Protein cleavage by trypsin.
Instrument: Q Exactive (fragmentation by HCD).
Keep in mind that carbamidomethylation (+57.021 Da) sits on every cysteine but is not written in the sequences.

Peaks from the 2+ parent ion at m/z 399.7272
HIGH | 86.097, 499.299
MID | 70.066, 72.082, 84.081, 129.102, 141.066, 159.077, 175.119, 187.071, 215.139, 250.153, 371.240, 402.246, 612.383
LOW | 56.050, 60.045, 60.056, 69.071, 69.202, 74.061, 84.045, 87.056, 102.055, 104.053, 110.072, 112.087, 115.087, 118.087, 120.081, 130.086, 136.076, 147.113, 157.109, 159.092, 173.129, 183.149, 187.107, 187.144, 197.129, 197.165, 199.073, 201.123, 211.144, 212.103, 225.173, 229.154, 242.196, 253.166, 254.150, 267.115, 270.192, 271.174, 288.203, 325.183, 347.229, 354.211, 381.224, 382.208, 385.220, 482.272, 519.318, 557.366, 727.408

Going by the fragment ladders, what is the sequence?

Precursor at m/z 399.7272 and 2+, hence neutral mass 797.440 Da.

Start at 19.018 (water plus a proton) and follow the y series from the C-terminus:
y1 175.119: +156.101 = R
y2 288.203: +113.084 = L/I
y3 402.246: +114.043 = N
y4 499.299: +97.053 = P
y5 612.383: +113.084 = L/I
y6 727.408: +115.025 = D
From the final y ion to the full peptide (MH+): 71.04 = A

The matched peptide reads ADIPNLR and has a calculated mass of 797.440 Da. These steps cannot tell L from I.

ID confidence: confident, 99%
Labelled peaks:
70.066  imm(P)
86.097  imm(L/I)
87.056  imm(N)
112.087  imm(R-NH3)
157.109  y1-H2O
159.077  a2
175.119  y1
183.149  IP-CO internal
187.071  b2
211.144  IP internal
212.103  PN internal
250.153  y4 2+
270.192  y2-H2O
271.174  y2-NH3
288.203  y2
385.220  y3-NH3
402.246  y3
482.272  y4-NH3
499.299  y4
612.383  y5
727.408  y6